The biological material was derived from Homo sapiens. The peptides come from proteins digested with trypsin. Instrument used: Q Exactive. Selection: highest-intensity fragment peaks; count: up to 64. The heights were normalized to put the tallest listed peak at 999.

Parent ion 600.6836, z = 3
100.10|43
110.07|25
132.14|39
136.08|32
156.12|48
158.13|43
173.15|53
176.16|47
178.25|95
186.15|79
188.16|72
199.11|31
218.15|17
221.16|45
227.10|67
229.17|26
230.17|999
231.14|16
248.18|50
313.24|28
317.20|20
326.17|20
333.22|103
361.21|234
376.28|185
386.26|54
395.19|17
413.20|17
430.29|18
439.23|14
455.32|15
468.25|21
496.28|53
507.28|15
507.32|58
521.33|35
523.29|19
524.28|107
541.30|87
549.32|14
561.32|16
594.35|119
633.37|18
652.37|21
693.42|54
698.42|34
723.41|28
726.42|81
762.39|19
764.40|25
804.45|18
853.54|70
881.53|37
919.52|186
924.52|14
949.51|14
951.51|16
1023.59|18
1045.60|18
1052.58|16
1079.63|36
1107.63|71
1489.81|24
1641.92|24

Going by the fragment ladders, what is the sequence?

From precursor m/z 600.6836 and charge 3+, the neutral mass comes to 1799.029 Da.

From a start of water plus a proton (19.018), the y ions read from the C-terminal end:
y1 376.28: +357.26 = K(+229.16)
y2 507.32: +131.04 = M
y3 594.35: +87.03 = S
y4 693.42: +99.07 = V
y6 919.52: +226.10 = a gap, perhaps E + P
The last y ion falls 880.52 short of MH+, which corresponds to a gap, left open

The b ladder begins at 1.007 (a proton) and is read from the N-terminus:
b1 361.21: +360.20 = M with the terminal +229.16
b2 524.28: +163.07 = Y
b3 881.53: +357.25 = K(+229.16)
b5 1107.63: +226.10 = a gap, perhaps E + P

Partial sequence: (+229.16)-MYK(+229.16){226.10}VSMK(+229.16).

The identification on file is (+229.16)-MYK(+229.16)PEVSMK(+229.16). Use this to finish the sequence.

PE weighs 226.095, for the gap of 226.10.
Its calculated mass is 1799.029 Da, and the precursor gives 1799.029.

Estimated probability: 99%
Peak assignments: y(1)+ = 376.28, y(2)+ = 507.32, y(3)+ = 594.35, y(4)+ = 693.42, y(6)+ = 919.52, b(1)+ = 361.21, b(2)+ = 524.28, b(3)+ = 881.53, b(5)+ = 1107.63, y(5)-H2O+ = 804.45, a(1)+ = 333.22, a(2)+ = 496.28, a(3)+ = 853.54, a(5)+ = 1079.63, PEV internal = 326.17, PEVS internal = 413.20, immonium Y = 136.08, cleaved tag = 230.17